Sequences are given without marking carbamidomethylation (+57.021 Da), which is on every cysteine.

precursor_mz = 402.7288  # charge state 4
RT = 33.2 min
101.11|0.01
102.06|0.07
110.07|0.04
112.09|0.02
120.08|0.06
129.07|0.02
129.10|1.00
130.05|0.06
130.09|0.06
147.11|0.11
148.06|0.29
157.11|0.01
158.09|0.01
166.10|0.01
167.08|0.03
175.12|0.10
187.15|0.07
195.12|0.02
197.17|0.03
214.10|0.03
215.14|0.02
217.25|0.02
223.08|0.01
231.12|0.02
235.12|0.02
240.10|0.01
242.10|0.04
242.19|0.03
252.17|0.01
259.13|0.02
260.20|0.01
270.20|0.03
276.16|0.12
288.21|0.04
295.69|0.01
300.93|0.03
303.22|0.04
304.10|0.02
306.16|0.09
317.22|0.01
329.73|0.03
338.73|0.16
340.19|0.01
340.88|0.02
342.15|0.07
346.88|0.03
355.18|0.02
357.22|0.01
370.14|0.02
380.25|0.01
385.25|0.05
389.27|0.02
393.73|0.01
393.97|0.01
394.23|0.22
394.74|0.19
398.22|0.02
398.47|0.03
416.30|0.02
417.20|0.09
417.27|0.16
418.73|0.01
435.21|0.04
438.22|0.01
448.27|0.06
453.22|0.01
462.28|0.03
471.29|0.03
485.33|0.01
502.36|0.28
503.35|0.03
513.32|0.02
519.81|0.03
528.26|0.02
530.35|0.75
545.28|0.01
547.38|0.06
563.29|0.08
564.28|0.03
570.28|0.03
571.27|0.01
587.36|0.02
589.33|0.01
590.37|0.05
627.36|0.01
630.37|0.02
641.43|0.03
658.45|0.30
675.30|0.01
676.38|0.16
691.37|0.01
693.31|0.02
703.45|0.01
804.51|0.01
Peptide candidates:
1. QMIT[Dehydrated]NPHTISSIKR, probability 30%
2. anything else, probability 70%
Labelled peaks:
imm K 101.11
imm H 110.07
imm R-NH3 112.09
y1-H2O 157.11
y1-NH3 158.09
y1 175.12
b2-H2O 242.10
y4²⁺ 252.17
y5²⁺ 295.69
y2 303.22
y9³⁺ 346.88
b3-H2O 355.18
precursor-H2O⁴⁺ 398.22
precursor-NH3⁴⁺ 398.47
y3 416.30
b4-H2O 438.22
b8²⁺ 453.22
y8-H2O²⁺ 462.28
y8²⁺ 471.29
y4-H2O 485.33
y9²⁺ 519.81
b5 570.28
y5 590.37
y6 703.45
y7 804.51

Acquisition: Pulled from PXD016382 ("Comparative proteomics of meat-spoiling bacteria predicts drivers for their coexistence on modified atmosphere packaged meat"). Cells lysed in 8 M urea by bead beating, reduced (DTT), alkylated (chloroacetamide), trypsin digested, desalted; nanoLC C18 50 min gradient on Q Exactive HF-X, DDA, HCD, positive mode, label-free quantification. Sample details: material: bacterial cells; medium: meat simulation medium; time: exponential growth phase. Protease used: trypsin. Which instrument and fragmentation? Q Exactive HF-X and HCD.